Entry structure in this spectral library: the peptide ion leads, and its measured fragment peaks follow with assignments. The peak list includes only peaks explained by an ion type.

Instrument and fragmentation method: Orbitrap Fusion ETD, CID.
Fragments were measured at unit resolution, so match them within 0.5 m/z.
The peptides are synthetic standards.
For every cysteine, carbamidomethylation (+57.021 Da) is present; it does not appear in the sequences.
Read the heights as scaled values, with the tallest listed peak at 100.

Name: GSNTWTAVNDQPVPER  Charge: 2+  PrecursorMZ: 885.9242
401.23 [100.00] "y3", 402.19 [8.28] "y3 13C",
500.20 [3.00] "y4", 528.19 [10.08] "b5-H2O",
546.24 [6.07] "b5", 597.32 [74.71] "y5",
598.27 [10.93] "y5 13C", 629.24 [10.03] "b6-H2O",
647.22 [3.89] "b6", 700.23 [10.01] "b7-H2O",
706.40 [3.23] "y12²⁺", 708.33 [4.28] "y6-NH3",
718.26 [5.38] "b7", 725.37 [24.05] "y6",
726.34 [4.53] "y6 13C", 756.80 [3.75] "y13²⁺",
799.32 [19.29] "b8-H2O", 817.32 [18.40] "b8",
840.36 [11.90] "y7", 877.01 [28.74] "prec-H2O²⁺",
931.37 [3.47] "b9", 937.34 [3.39] "y8-NH3",
954.40 [63.72] "y8", 955.37 [11.11] "y8 13C",
1028.43 [4.80] "b10-H2O", 1046.39 [15.58] "b10",
1047.39 [3.79] "b10 13C", 1053.48 [31.25] "y9",
1054.45 [7.64] "y9 13C", 1124.50 [29.17] "y10",
1125.61 [7.58] "y10 13C", 1156.44 [16.52] "b11-H2O",
1157.43 [18.01] "b11-NH3", 1158.35 [4.19] "b11-NH3 13C",
1174.45 [29.86] "b11", 1175.53 [7.87] "b11 13C",
1225.56 [53.91] "y11", 1226.55 [12.60] "y11 13C",
1352.55 [25.12] "b13-H2O", 1353.56 [29.81] "b13-NH3",
1354.53 [5.34] "b13-NH3 13C", 1370.56 [87.11] "b13",
1371.51 [24.49] "b13 13C", 1411.62 [9.45] "y12",
1412.61 [4.39] "y12 13C", 1596.62 [6.49] "b15"
Match confidence: 99%

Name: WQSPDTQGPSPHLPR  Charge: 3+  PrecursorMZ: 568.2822
272.07 [2.04] "y2", 298.06 [12.82] "b2-NH3",
315.09 [14.67] "b2", 430.75 [4.59] "y8²⁺",
545.41 [7.75] "y10²⁺", 651.40 [32.32] "y12²⁺",
685.93 [19.51] "y13-H2O²⁺", 694.94 [100.00] "y13²⁺",
758.88 [3.45] "y14²⁺", 786.34 [2.66] "y7-NH3"
Match confidence: 99%

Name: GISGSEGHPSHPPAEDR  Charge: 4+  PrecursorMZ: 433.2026
143.02 [4.00] "a2", 171.01 [3.65] "b2",
342.79 [5.18] "y6²⁺", 400.70 [3.41] "y11³⁺",
411.34 [2.86] "y7²⁺", 491.74 [4.80] "y14³⁺",
520.76 [100.00] "y15³⁺"
Match confidence: 99%

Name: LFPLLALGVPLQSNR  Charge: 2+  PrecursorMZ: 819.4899
584.37 [9.19] "b5", 655.51 [12.13] "b6",
689.53 [57.03] "y13²⁺", 714.39 [100.00] "y6",
715.44 [26.49] "y6 13C", 768.47 [28.88] "b7",
769.50 [18.53] "b7 13C", 810.58 [41.31] "prec-H2O²⁺",
813.47 [21.47] "y7", 870.42 [44.34] "y8",
871.41 [31.15] "y8 13C", 924.53 [42.11] "b9",
925.60 [27.29] "b9 13C", 983.53 [20.72] "y9",
1054.55 [14.61] "y10", 1055.74 [9.32] "y10 13C"
Match confidence: 99%